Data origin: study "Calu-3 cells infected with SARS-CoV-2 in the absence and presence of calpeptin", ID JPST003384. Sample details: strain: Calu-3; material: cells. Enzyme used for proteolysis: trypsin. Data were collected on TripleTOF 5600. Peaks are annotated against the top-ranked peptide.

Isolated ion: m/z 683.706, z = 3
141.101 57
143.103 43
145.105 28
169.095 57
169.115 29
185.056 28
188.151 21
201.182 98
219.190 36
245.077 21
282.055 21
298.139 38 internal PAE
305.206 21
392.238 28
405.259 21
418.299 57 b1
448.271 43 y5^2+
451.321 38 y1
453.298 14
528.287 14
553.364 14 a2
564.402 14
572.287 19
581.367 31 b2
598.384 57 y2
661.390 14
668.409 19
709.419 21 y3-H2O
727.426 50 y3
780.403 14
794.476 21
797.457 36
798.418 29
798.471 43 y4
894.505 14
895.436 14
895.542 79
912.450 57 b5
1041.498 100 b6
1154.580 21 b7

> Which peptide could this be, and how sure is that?
(itraq8)-LYSEDELPAEFK(itraq8) (secure)

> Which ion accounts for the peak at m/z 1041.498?
The peak at m/z 1041.498 belongs to b6, i.e. the first 6 residues (LYSEDE), charge 1+.

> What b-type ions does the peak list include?
b1, b2, b5, b6 and b7.

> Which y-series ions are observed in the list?
y1, y2, y3, y4 and y5.

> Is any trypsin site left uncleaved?
None.